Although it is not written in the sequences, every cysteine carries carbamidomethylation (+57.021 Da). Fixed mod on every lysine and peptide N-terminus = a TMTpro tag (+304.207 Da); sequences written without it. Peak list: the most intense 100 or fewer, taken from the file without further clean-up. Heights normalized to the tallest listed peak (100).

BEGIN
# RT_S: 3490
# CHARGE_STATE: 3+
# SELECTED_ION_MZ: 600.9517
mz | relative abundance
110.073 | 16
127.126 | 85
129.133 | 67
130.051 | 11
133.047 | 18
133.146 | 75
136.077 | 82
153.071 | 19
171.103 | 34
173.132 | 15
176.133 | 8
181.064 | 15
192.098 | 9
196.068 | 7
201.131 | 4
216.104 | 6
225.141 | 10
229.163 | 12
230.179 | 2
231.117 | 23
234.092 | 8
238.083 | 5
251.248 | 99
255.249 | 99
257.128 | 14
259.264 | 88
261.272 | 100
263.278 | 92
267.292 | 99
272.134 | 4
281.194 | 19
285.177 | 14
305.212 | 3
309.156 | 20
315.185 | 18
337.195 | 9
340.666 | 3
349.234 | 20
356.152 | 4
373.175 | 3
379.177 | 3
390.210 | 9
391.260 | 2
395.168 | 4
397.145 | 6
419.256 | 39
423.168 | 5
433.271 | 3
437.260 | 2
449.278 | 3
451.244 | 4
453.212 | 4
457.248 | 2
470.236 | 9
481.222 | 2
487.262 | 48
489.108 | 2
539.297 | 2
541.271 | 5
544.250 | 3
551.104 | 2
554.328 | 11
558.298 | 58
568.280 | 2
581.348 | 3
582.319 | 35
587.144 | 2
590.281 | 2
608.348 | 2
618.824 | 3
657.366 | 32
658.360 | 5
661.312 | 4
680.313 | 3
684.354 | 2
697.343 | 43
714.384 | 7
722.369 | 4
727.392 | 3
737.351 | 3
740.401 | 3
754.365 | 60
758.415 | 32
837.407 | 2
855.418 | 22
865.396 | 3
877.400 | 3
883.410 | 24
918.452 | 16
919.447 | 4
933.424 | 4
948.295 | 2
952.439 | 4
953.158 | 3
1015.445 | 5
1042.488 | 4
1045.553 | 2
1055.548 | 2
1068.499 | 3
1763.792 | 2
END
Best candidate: NYDGECTVAPTNR 99%
Calculated monoisotopic mass: 1799.8433 Da
Mass error: -5.6 ppm
Backbone bonds with an ion: 10 of 12
Measured neutral mass: 1799.833 Da
Matched peaks: 127.126 = reporter, 129.133 = reporter, 133.146 = reporter, 136.077 = immonium Y, 272.134 = y2-17, 305.212 = cleaved tag, 390.210 = y3, 391.260 = a1, 419.256 = b1, 470.236 = y4-17, 487.262 = y4, 541.271 = y5-17, 544.250 = y10-17^2, 554.328 = a2, 558.298 = y5, 582.319 = b2, 657.366 = y6, 680.313 = b3-17, 697.343 = b3, 740.401 = y7-18, 754.365 = b4, 758.415 = y7, 855.418 = a5, 865.396 = b5-18, 883.410 = b5, 918.452 = y8

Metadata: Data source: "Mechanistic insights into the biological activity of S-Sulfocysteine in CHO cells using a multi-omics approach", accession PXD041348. This sample is of Cricetulus griseus origin. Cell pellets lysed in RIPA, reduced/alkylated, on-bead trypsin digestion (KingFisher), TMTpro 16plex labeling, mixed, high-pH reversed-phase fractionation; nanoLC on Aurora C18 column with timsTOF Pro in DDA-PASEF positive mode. Proteins were proteolysed with trypsin. For these measurements the instrument was timsTOF Pro.